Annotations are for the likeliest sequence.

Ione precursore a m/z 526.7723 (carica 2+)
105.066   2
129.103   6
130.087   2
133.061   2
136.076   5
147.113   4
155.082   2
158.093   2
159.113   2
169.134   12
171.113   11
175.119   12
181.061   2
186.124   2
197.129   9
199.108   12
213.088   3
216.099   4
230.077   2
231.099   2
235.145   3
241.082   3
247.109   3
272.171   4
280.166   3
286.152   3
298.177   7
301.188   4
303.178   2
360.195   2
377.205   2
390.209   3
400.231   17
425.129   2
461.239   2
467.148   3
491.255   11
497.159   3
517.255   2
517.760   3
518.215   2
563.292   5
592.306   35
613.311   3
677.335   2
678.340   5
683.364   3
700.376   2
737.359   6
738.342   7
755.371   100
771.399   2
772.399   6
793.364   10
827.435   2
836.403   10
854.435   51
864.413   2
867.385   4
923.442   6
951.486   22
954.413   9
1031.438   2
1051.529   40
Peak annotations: 755.371 -> y6, 854.435 -> y7, 592.306 -> y5, 951.486 -> y8, 169.134 -> int. PV-CO, 199.108 -> b2, 175.119 -> y1, 171.113 -> a2, 491.255 -> y4, 197.129 -> int. PV, 738.342 -> y6-NH3, 298.177 -> b3, 737.359 -> y6-H2O, 136.076 -> immonium Y, 216.099 -> int. SQ, 517.760 -> prec-H2O^2, 390.209 -> y3, 280.166 -> b3-H2O, 286.152 -> y2-NH3, 360.195 -> int. PVY, 461.239 -> b4, 158.093 -> y1-NH3, 303.178 -> y2
Sequence: TPVYTTSQR 0.99
Precursor mass error: +0.2 ppm; Bond coverage: 8 of 8; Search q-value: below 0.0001; Precursor neutral mass: 1051.530 Da

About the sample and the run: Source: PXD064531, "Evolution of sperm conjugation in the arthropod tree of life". Recorded for this sample: organism: Cuerna striata; material: spermatostyles (pooled from several males); extract: SDS-PAGE gel slice, in-gel tryptic digest; fraction: gel slice 2. Proteins were proteolysed with trypsin. Acquired on Orbitrap Fusion Lumos.